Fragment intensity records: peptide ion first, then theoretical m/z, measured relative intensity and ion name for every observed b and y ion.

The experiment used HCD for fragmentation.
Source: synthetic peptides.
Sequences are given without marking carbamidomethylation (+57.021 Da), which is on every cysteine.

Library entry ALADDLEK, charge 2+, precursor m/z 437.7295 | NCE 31
147.113	9	y1
185.128	37	b2
256.166	3	b3
276.155	10	y2
345.669	1	y6^2
389.239	8	y3
402.211	2	y7^2
486.219	1	b5
504.266	12	y4
599.304	1	b6
619.293	15	y5
690.330	100	y6
728.346	1	b7
803.415	7	y7

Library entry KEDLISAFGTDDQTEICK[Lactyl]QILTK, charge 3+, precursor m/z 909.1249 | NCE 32
147.113	85	y1
187.090	1	b3^2
248.160	71	y2
258.145	77	b2
300.174	17	b5^2
361.245	100	y3
401.755	6	y6^2
474.329	42	y4
481.253	1	b9^2
481.771	2	y7^2
486.256	47	b4
599.340	68	b5
602.387	23	y5
646.804	1	b12^2
686.372	25	b6
757.409	27	b7
802.503	35	y6
882.420	2	b16^2
904.477	41	b8
911.449	8	y15^2
961.499	9	b9
1062.547	12	b10
1064.017	3	y18^2
1177.101	9	y20^2
1177.573	3	b11
1183.065	1	b20^2
1305.708	3	y10
1420.659	1	b13
1521.707	3	b14
1650.749	1	b15
1763.833	3	b16
1821.890	4	y15

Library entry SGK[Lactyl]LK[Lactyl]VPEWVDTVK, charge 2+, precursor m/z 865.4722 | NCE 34
145.061	1	b2
147.113	5	y1
246.181	2	y2
345.177	99	b3
347.229	6	y3
458.261	23	b4
462.256	15	y4
561.324	11	y5
658.377	16	b5
747.404	14	y6
757.445	6	b6
876.446	3	y7
973.499	100	y8
1072.567	38	y9
1272.683	22	y10
1385.767	13	y11

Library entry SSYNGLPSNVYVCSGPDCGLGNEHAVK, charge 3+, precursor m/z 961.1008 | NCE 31
147.113	18	y1
159.113	2	y3^2
175.071	4	b2
246.181	4	y2
317.218	4	y3
338.135	8	b3
452.178	6	b4
454.277	11	y4
509.199	26	b5
583.320	18	y5
622.283	13	b6
648.804	4	y12^2
719.336	2	b7
720.830	10	y14^2
800.846	5	y15^2
920.411	4	b9
924.490	33	y9
931.912	26	y17^2
1038.467	20	y19^2
1084.520	28	y10
1130.510	100	y21^2
1296.600	31	y12
1353.622	6	y13
1440.654	22	y14
1441.642	13	b13
1600.684	34	y15
1699.753	12	y16
1862.816	14	y17